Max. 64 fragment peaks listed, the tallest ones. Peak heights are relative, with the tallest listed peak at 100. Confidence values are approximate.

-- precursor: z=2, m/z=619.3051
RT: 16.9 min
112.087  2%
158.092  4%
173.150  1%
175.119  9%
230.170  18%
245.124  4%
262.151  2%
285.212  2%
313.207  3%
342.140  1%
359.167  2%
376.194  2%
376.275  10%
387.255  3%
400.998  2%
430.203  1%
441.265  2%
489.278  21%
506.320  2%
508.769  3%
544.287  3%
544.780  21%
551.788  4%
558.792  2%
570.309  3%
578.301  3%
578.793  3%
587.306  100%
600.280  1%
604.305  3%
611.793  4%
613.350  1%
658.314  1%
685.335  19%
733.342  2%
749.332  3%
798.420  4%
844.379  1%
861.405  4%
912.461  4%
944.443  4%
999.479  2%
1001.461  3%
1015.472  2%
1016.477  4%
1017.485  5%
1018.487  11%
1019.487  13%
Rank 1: [TMT6plex]-M[Oxidation]QEDLNSR
Chance of being right: 99%
Monoisotopic mass: 1236.5971 Da
Bond coverage: 7 of 7
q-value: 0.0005
Species: Rattus norvegicus
Order taken from the database: none
Annotated peaks: 112.087 immonium R-NH3; 158.092 y1-NH3; 175.119 y1; 230.170 intact tag; 245.124 y2-NH3; 262.151 y2; 359.167 y3-NH3; 376.194 y3; 441.265 b2-CH4SO; 489.278 y4; 570.309 b3-CH4SO; 587.306 precursor-CH4SO 2+; 604.305 y5; 685.335 b4-CH4SO; 733.342 y6; 749.332 b4; 798.420 b5-CH4SO; 844.379 y7-NH3; 861.405 y7; 912.461 b6-CH4SO

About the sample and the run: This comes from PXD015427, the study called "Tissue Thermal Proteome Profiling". Species sampled: Rattus norvegicus. Enzymatic digestion was performed using trypsin. The fragmentation method was HCD, and the measurements were made on Q Exactive.